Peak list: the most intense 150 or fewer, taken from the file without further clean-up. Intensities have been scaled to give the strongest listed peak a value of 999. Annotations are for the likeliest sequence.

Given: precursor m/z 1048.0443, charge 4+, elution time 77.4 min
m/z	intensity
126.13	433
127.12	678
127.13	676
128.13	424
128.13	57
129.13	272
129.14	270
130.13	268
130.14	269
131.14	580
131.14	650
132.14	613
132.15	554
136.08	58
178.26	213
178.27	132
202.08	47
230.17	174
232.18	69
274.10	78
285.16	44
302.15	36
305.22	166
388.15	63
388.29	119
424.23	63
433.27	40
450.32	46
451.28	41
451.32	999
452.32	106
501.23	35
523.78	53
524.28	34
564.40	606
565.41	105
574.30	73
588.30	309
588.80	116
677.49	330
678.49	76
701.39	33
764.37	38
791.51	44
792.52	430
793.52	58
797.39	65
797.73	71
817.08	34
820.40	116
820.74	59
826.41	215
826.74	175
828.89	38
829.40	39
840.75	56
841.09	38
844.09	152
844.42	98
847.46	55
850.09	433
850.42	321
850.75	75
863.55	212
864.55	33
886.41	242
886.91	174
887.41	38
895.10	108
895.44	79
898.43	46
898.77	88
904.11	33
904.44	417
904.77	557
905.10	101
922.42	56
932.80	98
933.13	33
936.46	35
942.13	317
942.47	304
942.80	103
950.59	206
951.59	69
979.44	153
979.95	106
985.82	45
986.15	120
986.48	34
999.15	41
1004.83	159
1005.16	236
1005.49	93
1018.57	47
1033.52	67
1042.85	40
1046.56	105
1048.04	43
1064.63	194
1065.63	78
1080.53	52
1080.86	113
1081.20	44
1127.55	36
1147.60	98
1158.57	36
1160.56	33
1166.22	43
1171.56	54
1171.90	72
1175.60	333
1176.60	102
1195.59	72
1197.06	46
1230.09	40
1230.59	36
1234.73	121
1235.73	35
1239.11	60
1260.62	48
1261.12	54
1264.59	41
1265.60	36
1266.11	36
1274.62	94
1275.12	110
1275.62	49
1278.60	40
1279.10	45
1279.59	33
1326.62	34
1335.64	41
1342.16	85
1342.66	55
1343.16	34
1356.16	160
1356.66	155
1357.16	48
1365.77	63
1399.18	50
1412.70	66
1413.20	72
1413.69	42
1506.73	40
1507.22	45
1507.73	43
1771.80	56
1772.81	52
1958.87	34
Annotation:
451.32 → y1 +K[+304.2071]
564.40 → y2 +L
677.49 → y3 +L
792.52 → y4 +D
863.55 → y5 +A
950.59 → y6 +S
1064.63 → y7 +N
1234.73 → y9 +GL
1365.77 → y10 +M
433.27 → b1 +[+304.2071]-Q
847.46 → b4 +REE
424.23 → b4++
523.78 → b6++ +QA
1175.60 → b7 +E
588.30 → b7++
764.37 → b11++
828.89 → b12++ +E
1771.80 → b13 +D
886.41 → b13++
979.44 → b15++ +AD
1195.59 → b16++ +K[+304.2071]
797.39 → b16+++
1239.11 → b17++ +S
826.41 → b17+++
1274.62 → b18++ +A
850.09 → b18+++
1356.16 → b19++ +Y
904.44 → b19+++
1412.70 → b20++ +L
942.13 → b20+++
985.82 → b21+++ +M
1506.73 → b22++ +G
1004.83 → b22+++
1080.53 → b24+++ +LN
1171.56 → b27+++ +SAD
701.39 → b3-NH3
1158.57 → b7-NH3
1230.09 → b17-H2O++
1147.60 → a7
1048.04 → precursor++++
202.08 → internal-NS
274.10 → internal-SAD
285.16 → internal-GLN
302.15 → internal-LMG
388.15 → internal-NSAD
136.08 → immonium Y
305.22 → intact tag
126.13 → reporter ion
127.12 → reporter ion
127.13 → reporter ion
128.13 → reporter ion
128.13 → reporter ion
129.13 → reporter ion
129.14 → reporter ion
130.13 → reporter ion
130.14 → reporter ion
131.14 → reporter ion
131.14 → reporter ion
132.14 → reporter ion
132.15 → reporter ion
452.32 → y1 isotope
524.28 → b6++ isotope
565.41 → y2 isotope
588.80 → b7++ isotope
678.49 → y3 isotope
793.52 → y4 isotope
797.73 → b16+++ isotope
826.74 → b17+++ isotope
829.40 → b12++ isotope
850.42 → b18+++ isotope
850.75 → b18+++ 2nd isotope
864.55 → y5 isotope
886.91 → b13++ isotope
887.41 → b13++ 2nd isotope
904.77 → b19+++ isotope
905.10 → b19+++ 2nd isotope
942.47 → b20+++ isotope
942.80 → b20+++ 2nd isotope
951.59 → y6 isotope
979.95 → b15++ isotope
986.15 → b21+++ isotope
986.48 → b21+++ 2nd isotope
1005.16 → b22+++ isotope
1005.49 → b22+++ 2nd isotope
1065.63 → y7 isotope
1080.86 → b24+++ isotope
1081.20 → b24+++ 2nd isotope
1171.90 → b27+++ isotope
1176.60 → b7 isotope
1230.59 → b17-H2O++ isotope
1235.73 → y9 isotope
1275.12 → b18++ isotope
1275.62 → b18++ 2nd isotope
1356.66 → b19++ isotope
1357.16 → b19++ 2nd isotope
1413.20 → b20++ isotope
1507.22 → b22++ isotope
1507.73 → b22++ 2nd isotope
1772.81 → b13 isotope
Match: [+304.2071]-QREEQAEPD[-18.0106]GTEDADK[+304.2071]SAYLMGLNSADLLK[+304.2071]
Match confidence: low, 55%
Lower-ranked matches: [+304.2071]-QREEQAEPDGT[-18.0106]EDADK[+304.2071]SAYLMGLNSADLLK[+304.2071], very low, 25%
The site of the modification is ambiguous.

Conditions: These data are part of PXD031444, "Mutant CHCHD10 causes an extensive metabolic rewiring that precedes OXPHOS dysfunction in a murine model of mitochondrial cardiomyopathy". Source organism: Mus musculus. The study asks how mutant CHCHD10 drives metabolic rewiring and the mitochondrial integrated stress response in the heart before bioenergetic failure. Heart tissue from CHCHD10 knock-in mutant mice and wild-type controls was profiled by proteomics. The sample: material: heart. The protease used was trypsin. Tandem mass spectra were obtained on Orbitrap Fusion Lumos by means of HCD fragmentation.